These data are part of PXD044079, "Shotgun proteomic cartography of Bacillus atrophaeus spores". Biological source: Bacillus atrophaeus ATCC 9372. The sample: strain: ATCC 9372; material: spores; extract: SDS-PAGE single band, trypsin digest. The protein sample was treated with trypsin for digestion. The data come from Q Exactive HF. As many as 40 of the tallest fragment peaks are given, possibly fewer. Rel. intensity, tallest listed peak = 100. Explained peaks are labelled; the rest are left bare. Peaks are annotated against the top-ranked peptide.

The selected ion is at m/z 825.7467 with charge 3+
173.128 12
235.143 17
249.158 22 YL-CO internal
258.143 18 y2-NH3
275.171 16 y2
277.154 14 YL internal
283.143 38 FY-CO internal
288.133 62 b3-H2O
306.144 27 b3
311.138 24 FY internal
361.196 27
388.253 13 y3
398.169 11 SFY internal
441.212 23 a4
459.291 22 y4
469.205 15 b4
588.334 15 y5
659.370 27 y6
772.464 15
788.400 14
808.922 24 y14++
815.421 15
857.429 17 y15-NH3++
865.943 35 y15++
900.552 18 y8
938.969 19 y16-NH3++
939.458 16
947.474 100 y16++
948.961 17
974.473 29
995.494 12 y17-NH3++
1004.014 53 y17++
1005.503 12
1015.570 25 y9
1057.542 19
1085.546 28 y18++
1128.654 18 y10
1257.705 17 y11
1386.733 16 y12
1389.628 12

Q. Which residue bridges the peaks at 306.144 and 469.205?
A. A gap of 163.061 fits tyrosine (Y), residue mass 163.063.

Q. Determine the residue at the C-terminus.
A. It is lysine (K).

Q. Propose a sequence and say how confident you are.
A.
  ASFYLYNTEEEIDKLAEALQK (99%)